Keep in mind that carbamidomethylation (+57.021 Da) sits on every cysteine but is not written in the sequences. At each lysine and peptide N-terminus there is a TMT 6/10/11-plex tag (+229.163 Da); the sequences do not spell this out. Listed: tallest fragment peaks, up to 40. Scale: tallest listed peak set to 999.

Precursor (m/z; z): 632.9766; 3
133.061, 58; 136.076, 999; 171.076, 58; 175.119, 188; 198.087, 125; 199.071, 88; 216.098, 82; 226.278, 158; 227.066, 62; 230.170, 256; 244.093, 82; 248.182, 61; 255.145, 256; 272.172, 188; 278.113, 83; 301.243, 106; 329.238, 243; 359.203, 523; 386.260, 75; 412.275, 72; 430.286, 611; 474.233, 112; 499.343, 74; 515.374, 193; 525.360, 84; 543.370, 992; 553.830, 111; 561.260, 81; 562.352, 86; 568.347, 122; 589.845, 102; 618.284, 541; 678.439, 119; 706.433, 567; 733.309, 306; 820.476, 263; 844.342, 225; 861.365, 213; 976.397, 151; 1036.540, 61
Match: VTLYNTDQDGSDSPR, 99%
Mods: only the fixed ones
Chemical formula: C76[13C]4H126N21[15N]O31
Precursor mass error: +0.8 ppm
Share of listed intensity explained: 87%
Measured neutral mass: 1895.908 Da
Fragment ions:
133.061, 58 [?]; 136.076, 999 [immonium Y]; 171.076, 58 [?]; 175.119, 188 [y1]; 198.087, 125 [int NT-H2O]; 199.071, 88 [?]; 216.098, 82 [int NT]; 226.278, 158 [?]; 227.066, 62 [?]; 230.170, 256 [whole tag]; 244.093, 82 [int DQ]; 248.182, 61 [?]; 255.145, 256 [y2-NH3]; 272.172, 188 [y2]; 278.113, 83 [int YN]; 301.243, 106 [a1]; 329.238, 243 [b1]; 359.203, 523 [y3]; 386.260, 75 [?]; 412.275, 72 [b2-H2O]; 430.286, 611 [b2]; 474.233, 112 [y4]; 499.343, 74 [?]; 515.374, 193 [a3]; 525.360, 84 [b3-H2O]; 543.370, 992 [b3]; 553.830, 111 [?]; 561.260, 81 [y5]; 562.352, 86 [?]; 568.347, 122 [?]; 589.845, 102 [?]; 618.284, 541 [y6]; 678.439, 119 [a4]; 706.433, 567 [b4]; 733.309, 306 [y7]; 820.476, 263 [b5]; 844.342, 225 [y8-NH3]; 861.365, 213 [y8]; 976.397, 151 [y9]; 1036.540, 61 [?]

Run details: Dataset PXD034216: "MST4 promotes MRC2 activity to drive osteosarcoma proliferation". Organism of origin: Homo sapiens. Sample details: strain: SaOS-2; material: osteosarcoma cells; tmt mix: MST4 overexpression and empty vector control, three replicates each. Protein digestion was performed with trypsin. The mass spectrometer used was Orbitrap Fusion, with HCD as the fragmentation method.